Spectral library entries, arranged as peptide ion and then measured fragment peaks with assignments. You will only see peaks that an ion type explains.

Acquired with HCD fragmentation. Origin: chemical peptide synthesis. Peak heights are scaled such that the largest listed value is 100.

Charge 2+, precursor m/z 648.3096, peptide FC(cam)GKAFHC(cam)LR
110.071,6% = imm. H; 120.081,70% = imm. F
133.042,11% = imm. C(cam); 175.119,37% = y1
186.123,24% = int(GK); 274.118,17% = b5-NH3(2+)
280.112,8% = a2; 288.202,6% = y2
308.106,20% = b2; 346.156,9% = int(C(cam)GK)
356.170,5% = b6(2+); 417.191,5% = int(C(cam)GKA)
448.232,26% = y3; 466.250,10% = y7(2+)
494.761,14% = y8(2+); 546.245,6% = b5-H2O
564.256,13% = b5; 568.268,8% = y4-NH3
574.772,24% = y9(2+); 585.293,39% = y4
732.358,52% = y5; 803.397,100% = y6
931.496,10% = y7; 971.486,11% = y8-NH3
988.512,75% = y8; 1148.541,6% = y9
1149.548,7% = y9 iso1
Est. probability: 99%